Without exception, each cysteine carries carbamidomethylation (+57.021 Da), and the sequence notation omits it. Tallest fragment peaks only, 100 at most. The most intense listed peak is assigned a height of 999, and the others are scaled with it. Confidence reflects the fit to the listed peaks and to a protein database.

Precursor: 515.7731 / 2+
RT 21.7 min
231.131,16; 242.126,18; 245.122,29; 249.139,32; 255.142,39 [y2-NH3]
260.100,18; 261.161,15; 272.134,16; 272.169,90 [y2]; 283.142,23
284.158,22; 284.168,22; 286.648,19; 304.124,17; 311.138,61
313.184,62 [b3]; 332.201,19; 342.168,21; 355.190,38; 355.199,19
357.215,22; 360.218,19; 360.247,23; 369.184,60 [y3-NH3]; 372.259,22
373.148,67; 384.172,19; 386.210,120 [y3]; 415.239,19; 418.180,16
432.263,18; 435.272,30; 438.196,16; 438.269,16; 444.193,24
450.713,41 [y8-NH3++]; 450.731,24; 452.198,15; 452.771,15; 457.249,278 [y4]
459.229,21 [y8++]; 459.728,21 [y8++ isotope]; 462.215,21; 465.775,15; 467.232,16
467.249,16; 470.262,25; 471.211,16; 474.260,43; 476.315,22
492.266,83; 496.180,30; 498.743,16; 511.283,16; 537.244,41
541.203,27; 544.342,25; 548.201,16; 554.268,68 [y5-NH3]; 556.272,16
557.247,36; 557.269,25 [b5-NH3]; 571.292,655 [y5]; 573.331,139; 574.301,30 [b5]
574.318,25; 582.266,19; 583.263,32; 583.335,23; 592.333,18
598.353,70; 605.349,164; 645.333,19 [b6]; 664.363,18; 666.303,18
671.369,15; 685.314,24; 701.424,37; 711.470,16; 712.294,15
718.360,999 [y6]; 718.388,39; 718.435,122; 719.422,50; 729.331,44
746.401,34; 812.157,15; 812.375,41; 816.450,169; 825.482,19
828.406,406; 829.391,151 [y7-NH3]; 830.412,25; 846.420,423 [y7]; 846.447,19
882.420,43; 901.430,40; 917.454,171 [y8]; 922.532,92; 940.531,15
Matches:
#1 LAQFNANPR 99%
Chemical formula: C45H71N15O13 | Theoretical neutral mass: 1029.5356 Da | Precursor mass error: -3.8 ppm | Bonds covered: 7 of 8 | Protein: TonB dependent receptor (CCNA_03615, A0A0H3CDK2) | Residues: 266-274 | Cleavage: one end was not made by the enzyme | Stretches of unproven order: P8-R9

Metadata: Species: Caulobacter vibrioides NA1000. Sample details: strain: NA1000; medium: PYE. Digestion protease: trypsin. Acquisition instrument: timsTOF Pro.